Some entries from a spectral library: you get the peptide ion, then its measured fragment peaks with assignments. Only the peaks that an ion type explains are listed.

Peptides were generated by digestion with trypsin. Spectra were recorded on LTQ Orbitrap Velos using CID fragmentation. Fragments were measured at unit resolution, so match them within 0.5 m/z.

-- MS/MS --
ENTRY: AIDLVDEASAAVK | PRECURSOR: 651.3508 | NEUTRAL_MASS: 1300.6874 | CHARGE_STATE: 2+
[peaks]
[300.19,17] = b3
[385.14,9] = a4
[388.25,8] = y4
[413.17,22] = b4
[475.19,15] = y5
[484.22,9] = a5
[512.22,36] = b5
[546.24,21] = y6
[642.49,29] = parent-H2O++
[675.40,13] = y7
[790.35,100] = y8
[791.41,13] = y8 isotope
[827.40,13] = b8
[889.40,61] = y9
[890.49,13] = y9 isotope
[1002.53,8] = y10
[1056.57,8] = b11
[1117.50,32] = y11
[1118.53,11] = y11 isotope
[1155.62,16] = b12
[1156.52,12] = b12 isotope
Reliability: secure